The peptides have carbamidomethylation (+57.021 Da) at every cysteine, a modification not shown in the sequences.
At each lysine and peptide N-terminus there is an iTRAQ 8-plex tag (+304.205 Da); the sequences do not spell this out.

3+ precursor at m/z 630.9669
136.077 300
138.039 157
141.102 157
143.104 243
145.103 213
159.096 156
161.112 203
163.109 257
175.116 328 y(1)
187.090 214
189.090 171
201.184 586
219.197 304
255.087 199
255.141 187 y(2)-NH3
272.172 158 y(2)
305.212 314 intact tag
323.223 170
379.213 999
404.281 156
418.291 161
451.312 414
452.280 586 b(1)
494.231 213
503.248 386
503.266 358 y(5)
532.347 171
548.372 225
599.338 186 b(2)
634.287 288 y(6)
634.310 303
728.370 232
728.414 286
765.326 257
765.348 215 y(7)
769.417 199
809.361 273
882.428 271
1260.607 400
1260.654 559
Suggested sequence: FFEPDSVMMGSSPR
ID confidence: 0.99
PTMs: only the fixed ones; Chemical formula: C76[13C]7H127N20[15N]O25S2; Calculated monoisotopic mass: 1889.8959 Da; Mass error: -9.0 ppm; Share of listed intensity explained: 23%; Taxon: Arachis hypogaea; Order not shown by the fragments: E3-V7, G10-S12

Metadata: The sample was sourced from Arachis hypogaea. Sample details: run type: fraction series; material: shell; extract: high-pH reversed-phase peptide fraction; itraq channels: mixed treatment conditions. The peptides come from proteins digested with trypsin. Spectra were acquired on TripleTOF 5600.